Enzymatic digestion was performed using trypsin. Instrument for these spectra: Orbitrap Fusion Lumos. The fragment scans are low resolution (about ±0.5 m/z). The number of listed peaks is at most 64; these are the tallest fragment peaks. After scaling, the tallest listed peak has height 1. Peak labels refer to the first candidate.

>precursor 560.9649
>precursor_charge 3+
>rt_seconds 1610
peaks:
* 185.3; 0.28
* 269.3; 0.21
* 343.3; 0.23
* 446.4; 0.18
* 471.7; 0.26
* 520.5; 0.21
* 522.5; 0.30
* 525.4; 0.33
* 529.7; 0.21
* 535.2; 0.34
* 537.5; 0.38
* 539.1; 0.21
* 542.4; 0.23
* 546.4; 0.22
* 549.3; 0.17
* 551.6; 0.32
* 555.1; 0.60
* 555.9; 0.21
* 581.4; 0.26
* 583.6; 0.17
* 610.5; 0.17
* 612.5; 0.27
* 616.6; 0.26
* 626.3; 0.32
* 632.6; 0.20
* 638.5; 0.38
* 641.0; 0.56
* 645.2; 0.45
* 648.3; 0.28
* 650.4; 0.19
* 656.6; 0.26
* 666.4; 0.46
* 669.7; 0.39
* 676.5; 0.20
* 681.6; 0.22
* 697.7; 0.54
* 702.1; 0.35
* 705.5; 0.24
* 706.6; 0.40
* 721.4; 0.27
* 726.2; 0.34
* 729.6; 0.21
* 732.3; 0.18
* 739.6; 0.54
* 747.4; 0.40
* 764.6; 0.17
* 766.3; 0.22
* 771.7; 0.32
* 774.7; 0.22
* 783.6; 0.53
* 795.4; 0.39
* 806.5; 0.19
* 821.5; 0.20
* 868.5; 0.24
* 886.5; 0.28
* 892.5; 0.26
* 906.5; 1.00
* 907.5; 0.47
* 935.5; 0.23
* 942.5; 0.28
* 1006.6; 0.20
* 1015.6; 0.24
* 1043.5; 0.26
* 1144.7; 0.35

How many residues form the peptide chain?
The peptide has 14 residues.

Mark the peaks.
y3 +APR = 343.3, y4 +H(+57.02) = 537.5, y4(2+) = 269.3, y5 +E = 666.4, y6 +E = 795.4, y7 +F = 942.5, y8 +T = 1043.5, y8(2+) = 522.5, y12(2+) = 706.6, b5 = 525.4, b6 +I = 638.5, b7 +T = 739.6, b8 +F = 886.5, b9 +E = 1015.6, b10 +E = 1144.7, b11(2+) +H(+57.02) = 669.7, b12(2+) +A = 705.5, a6 = 610.5, y7(2+) or y12(3+) = 471.7, prec-18(3+) = 555.1

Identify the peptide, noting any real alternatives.
IRPSAITFEEH(+57.02)APR
Reliability: probable

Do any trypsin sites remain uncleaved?
None.